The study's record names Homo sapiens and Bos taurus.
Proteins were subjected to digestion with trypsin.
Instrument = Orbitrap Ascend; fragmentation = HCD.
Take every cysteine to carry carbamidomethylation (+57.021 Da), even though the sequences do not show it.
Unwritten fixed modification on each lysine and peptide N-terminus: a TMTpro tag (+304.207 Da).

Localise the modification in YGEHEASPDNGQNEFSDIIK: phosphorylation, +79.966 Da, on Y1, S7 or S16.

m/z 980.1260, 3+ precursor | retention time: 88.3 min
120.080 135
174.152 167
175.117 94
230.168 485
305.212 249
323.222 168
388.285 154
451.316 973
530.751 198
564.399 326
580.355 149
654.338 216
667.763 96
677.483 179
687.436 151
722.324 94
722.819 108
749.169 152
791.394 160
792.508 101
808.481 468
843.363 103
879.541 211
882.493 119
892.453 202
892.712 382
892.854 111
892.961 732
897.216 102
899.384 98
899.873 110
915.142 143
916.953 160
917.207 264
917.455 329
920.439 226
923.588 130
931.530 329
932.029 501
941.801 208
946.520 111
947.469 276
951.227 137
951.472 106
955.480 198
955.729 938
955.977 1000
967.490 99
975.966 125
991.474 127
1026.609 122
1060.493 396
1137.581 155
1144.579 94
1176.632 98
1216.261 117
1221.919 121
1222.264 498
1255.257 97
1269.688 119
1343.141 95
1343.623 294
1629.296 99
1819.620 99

The location is S7: YGEHEAS[Phospho]PDNGQNEFSDIIK. Ion evidence (b3 at 654.338, b4 at 791.394 and b5 at 920.439) fits S7, not Y1. Looking at y5 at 879.541, y6 at 1026.609 and y8 at 1269.688, the match is with S7, not with S16.

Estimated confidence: 99%
Fragment assignments:
120.080: imm F
305.212: intact tag
451.316: y1
530.751: b7-H3PO4++
564.399: y2
654.338: b3
677.483: y3
722.324: b11-H3PO4++
722.819: b11-H3PO4++ isotope
791.394: b4
792.508: y4
843.363: b13-H3PO4++
879.541: y5
920.439: b5
947.469: prec-H3PO4+++
991.474: b6
1026.609: y6
1060.493: b7-H3PO4
1269.688: y8